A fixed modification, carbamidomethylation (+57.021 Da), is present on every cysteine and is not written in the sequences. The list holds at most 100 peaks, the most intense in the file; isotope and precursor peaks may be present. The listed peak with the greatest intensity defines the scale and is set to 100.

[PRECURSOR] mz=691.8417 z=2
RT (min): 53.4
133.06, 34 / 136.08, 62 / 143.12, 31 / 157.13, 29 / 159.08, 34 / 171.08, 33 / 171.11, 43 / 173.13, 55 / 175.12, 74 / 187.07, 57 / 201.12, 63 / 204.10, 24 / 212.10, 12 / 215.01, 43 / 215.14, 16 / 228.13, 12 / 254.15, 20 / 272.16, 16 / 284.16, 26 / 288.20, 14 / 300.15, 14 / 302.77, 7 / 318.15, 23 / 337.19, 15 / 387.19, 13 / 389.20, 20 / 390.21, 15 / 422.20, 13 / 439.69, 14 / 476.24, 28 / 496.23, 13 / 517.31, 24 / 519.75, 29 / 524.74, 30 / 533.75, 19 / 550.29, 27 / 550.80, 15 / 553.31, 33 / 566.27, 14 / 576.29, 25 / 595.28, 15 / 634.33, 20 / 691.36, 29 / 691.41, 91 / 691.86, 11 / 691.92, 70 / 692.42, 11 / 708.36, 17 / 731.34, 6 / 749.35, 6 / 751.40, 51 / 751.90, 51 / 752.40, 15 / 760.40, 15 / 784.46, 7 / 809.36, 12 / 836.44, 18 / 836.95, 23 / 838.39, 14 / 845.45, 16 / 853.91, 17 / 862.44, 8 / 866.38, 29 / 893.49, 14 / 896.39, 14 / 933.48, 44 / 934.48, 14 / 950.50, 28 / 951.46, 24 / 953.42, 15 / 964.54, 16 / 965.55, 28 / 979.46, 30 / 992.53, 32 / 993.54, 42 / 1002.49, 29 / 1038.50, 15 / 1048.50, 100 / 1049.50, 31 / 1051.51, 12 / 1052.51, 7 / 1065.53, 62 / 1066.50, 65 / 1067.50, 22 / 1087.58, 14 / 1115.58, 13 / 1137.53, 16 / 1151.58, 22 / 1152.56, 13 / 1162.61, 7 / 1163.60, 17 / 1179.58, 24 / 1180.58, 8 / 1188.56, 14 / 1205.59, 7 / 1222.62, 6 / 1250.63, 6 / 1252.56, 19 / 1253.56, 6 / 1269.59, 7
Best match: LGM[Oxidation]DGYRGISLAN (prob. 0.99)
PTMs: oxidation on M3
Calculated mass: 1381.6660 Da
Precursor mass error: +2.1 ppm
Bond coverage: 11 of 12
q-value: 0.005
Precursor neutral mass: 1381.669 Da
Cleavage: one end was not made by the enzyme
Peak labels: 133.06 (y1) | 204.10 (y2) | 893.49 (y8) | 950.50 (y9) | 1065.53 (y10) | 1269.59 (y12) | 171.11 (b2) | 318.15 (b3) | 809.36 (b7) | 866.38 (b8) | 979.46 (b9) | 1066.50 (b10) | 533.75 (b10^2) | 1179.58 (b11) | 1250.63 (b12) | 187.07 (y2-NH3) | 300.15 (y3-NH3) | 387.19 (y4-NH3) | 933.48 (y9-NH3) | 1205.59 (y12-CH4SO) | 1252.56 (y12-NH3) | 254.15 (b3-CH4SO) | 1002.49 (b10-CH4SO) | 1048.50 (b10-H2O) | 524.74 (b10-H2O^2) | 1115.58 (b11-CH4SO) | 143.12 (a2) | 838.39 (a8) | 951.46 (a9) | 1038.50 (a10) | 1151.58 (a11) | 1222.62 (a12) | 272.16 (SLA internal) | 136.08 (Y immonium) | 934.48 (y9-NH3+i) | 1049.50 (b10-H2O+i) | 1067.50 (b10+i) | 1180.58 (b11+i) | 1253.56 (y12-NH3+i)

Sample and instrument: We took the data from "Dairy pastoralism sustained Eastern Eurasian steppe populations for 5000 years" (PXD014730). The sample was prepared from Homo sapiens. Ancient dental calculus from individuals at archaeological sites in the Eastern Eurasian steppe was analysed by shotgun proteomics to detect dietary milk proteins. The aim was to date the onset of ruminant and horse dairying across about 5000 years. Conditions of this sample: material: dental calculus; extract: demineralized, SP3 protein extraction. Cleavage enzyme: trypsin. Spectra were acquired on Q Exactive.